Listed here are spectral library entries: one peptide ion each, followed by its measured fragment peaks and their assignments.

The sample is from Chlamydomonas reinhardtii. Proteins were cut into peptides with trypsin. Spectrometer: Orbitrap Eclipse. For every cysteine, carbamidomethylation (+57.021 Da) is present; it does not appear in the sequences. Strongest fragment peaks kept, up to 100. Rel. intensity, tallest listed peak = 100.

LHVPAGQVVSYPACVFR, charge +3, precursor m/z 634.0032
BEGIN PEAKS
157.097 = 5
169.097 = 3 [int PA]
173.128 = 3
175.108 = 11
175.119 = 4 [y1]
181.518 = 3
185.092 = 6
187.144 = 3
203.103 = 15
215.139 = 2
218.150 = 5
223.108 = 4
228.134 = 2 [int QV]
251.150 = 8 [b2]
268.166 = 3 [int VPA]
289.187 = 4
296.682 = 3
298.176 = 8
322.187 = 2 [y2]
329.128 = 3 [int PAC]
336.177 = 5
343.684 = 2 [b7-NH3^2+]
350.218 = 15 [b3]
352.198 = 10 [b7^2+]
354.177 = 5 [int PAGQ]
375.192 = 24 [y6^2+]
387.735 = 3
400.225 = 3
401.732 = 17 [b8^2+]
421.256 = 2 [y3]
451.266 = 5 [b9^2+]
453.246 = 6 [int PAGQV]
456.724 = 6 [y7^2+]
459.267 = 10
485.777 = 8 [b10-H2O^2+]
494.783 = 6 [b10^2+]
501.783 = 3
517.775 = 2
518.309 = 3 [b5]
531.313 = 2
549.774 = 2 [y9^2+]
552.314 = 3 [int PAGQVV]
558.804 = 7
566.976 = 8
567.310 = 12 [b11-H2O^2+]
574.294 = 3
575.331 = 4 [b6]
581.287 = 5 [y4]
592.357 = 3
600.658 = 4
604.319 = 2
608.321 = 3
613.662 = 8
613.997 = 11
615.346 = 9
621.335 = 2
622.665 = 2
628.337 = 10
628.670 = 14
652.324 = 8 [y5]
657.357 = 5
671.347 = 27
679.375 = 6
679.877 = 7
703.389 = 40 [b7]
706.377 = 3
727.885 = 2
736.397 = 19
744.281 = 2
749.376 = 100 [y6]
774.461 = 2 [a8]
776.394 = 3
778.898 = 2
784.905 = 8
793.418 = 43
798.902 = 4
799.442 = 5
802.457 = 35 [b8]
829.370 = 2
841.447 = 6
849.960 = 53
855.444 = 2
857.365 = 5
900.484 = 5
901.525 = 6 [b9]
905.969 = 2
912.439 = 18 [y7]
960.410 = 3
970.546 = 15 [b10-H2O]
988.405 = 7
988.557 = 6 [b10]
999.471 = 57 [y8]
1034.540 = 2
1073.494 = 7
1098.539 = 15 [y9]
1101.489 = 9
1116.599 = 3
1151.621 = 3 [b11]
1197.608 = 2 [y10]
1229.584 = 3
END PEAKS
Match confidence: very strong, 99%

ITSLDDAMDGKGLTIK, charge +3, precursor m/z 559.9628
BEGIN PEAKS
152.107 = 2
157.133 = 1
161.092 = 1 [int TS-CO]
169.133 = 2
171.076 = 2 [int TS-H2O]
173.128 = 16 [int SL-CO]
181.515 = 7
181.520 = 1
185.129 = 2
187.144 = 35 [a2]
189.087 = 5 [int TS]
197.128 = 7 [b2-H2O]
199.180 = 9
201.123 = 5 [int SL]
215.139 = 27 [b2]
217.082 = 2
227.176 = 2
229.118 = 1 [int LD]
260.197 = 4 [y2]
284.161 = 7 [b3-H2O]
288.119 = 1
302.098 = 4 [int DDA]
302.171 = 1 [b3]
316.151 = 3 [int SLD]
344.145 = 2 [int LDD]
358.737 = 2 [y7^2+]
361.245 = 4 [y3]
376.154 = 1
413.166 = 1
417.198 = 2 [int TSLD]
430.700 = 2
431.177 = 3 [int SLDD]
433.139 = 1 [int DDAM]
439.705 = 3
474.220 = 1
474.328 = 1 [y4]
481.770 = 1 [y9^2+]
482.582 = 1
482.915 = 2
484.204 = 2
488.585 = 1 [y14^3+]
493.227 = 1
501.590 = 1
502.214 = 2
510.261 = 5
516.266 = 1
517.289 = 4 [y10^2+]
522.268 = 1 [y15^3+]
531.351 = 7 [y5]
532.225 = 1
539.618 = 1
547.956 = 7
548.290 = 9
553.960 = 5 [precursor-H2O^3+]
554.293 = 6 [precursor-H2O^3+ M+1]
567.243 = 1
574.803 = 8 [y11^2+]
583.327 = 2
602.296 = 1
604.341 = 2
618.846 = 3
632.316 = 23 [y12^2+]
659.445 = 2 [y6]
675.378 = 2
683.870 = 1
685.388 = 1
688.858 = 14 [y13^2+]
716.467 = 11 [y7]
723.369 = 6 [y14-H2O^2+]
726.883 = 19
732.374 = 100 [y14^2+]
734.304 = 1
748.280 = 1
764.886 = 3
765.388 = 4
772.492 = 1
773.892 = 5 [y15-H2O^2+]
782.898 = 57 [y15^2+]
787.890 = 2
788.391 = 3
813.485 = 1 [y8-H2O]
831.493 = 12 [y8]
878.404 = 1
903.385 = 1
933.399 = 1
962.534 = 10 [y9]
1002.582 = 2
1033.570 = 7 [y10]
1103.500 = 1
1148.598 = 6 [y11]
1165.649 = 1
1204.554 = 1 [b12]
1207.583 = 1
1245.606 = 1 [y12-H2O]
1263.625 = 9 [y12]
1317.634 = 1 [b13]
1376.708 = 1 [y13]
END PEAKS
Match confidence: very strong, 99%